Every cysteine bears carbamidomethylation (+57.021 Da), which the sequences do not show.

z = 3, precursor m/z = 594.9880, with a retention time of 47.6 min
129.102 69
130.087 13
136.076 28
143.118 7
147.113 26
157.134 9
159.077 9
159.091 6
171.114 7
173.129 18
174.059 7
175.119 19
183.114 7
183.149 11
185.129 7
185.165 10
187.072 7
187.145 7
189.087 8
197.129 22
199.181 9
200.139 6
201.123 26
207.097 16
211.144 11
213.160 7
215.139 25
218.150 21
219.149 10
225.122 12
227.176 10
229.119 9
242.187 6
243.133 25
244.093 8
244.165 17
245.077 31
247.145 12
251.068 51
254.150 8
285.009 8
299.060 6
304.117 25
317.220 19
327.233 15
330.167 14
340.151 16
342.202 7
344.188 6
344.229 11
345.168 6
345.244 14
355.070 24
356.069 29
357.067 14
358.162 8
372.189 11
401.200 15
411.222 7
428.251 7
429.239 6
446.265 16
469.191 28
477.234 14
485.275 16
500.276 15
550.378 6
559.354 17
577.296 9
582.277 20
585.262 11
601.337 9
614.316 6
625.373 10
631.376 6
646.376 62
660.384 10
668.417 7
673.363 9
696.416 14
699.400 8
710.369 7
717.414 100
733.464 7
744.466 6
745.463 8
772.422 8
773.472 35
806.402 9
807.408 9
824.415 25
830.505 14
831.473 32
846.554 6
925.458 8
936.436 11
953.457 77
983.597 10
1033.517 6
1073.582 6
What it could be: {"[Gln->pyro-Glu]-QLDELKNELASLEVAK": 0.99}
Explained intensity: 48% | Bond coverage: 14 of 15 | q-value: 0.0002 | Observed mass: 1781.942 Da | Residues whose order the peaks leave open: Q1-L2
Peak annotations: 147.113 = y1, 218.150 = y2, 317.220 = y3, 446.265 = y4, 559.354 = y5, 646.376 = y6, 717.414 = y7, 830.505 = y8, 1073.582 = y10, 601.337 = y11++, 225.122 = b2, 340.151 = b3, 469.191 = b4, 582.277 = b5, 710.369 = b6, 824.415 = b7, 953.457 = b8, 477.234 = b8++, 129.102 = y1-H2O, 130.087 = y1-NH3, 200.139 = y2-H2O, 201.123 = y2-NH3, 428.251 = y4-H2O, 429.239 = y4-NH3, 699.400 = y7-H2O, 806.402 = b7-H2O, 936.436 = b8-NH3, 197.129 = a2, 925.458 = a8, 330.167 = internal-SLE, 342.202 = internal-LEV, 358.162 = internal-LDE, 372.189 = internal-KNE, 401.200 = internal-ELAS, 485.275 = internal-ELKN, 807.408 = b7-H2O isotope

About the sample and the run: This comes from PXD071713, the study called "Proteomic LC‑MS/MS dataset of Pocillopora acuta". The sample originates from Pocillopora acuta. Sample details: material: whole larvae (pool of 10); time: planula larva. Digestion protease: trypsin. Acquisition details: instrument Q Exactive HF, fragmentation HCD.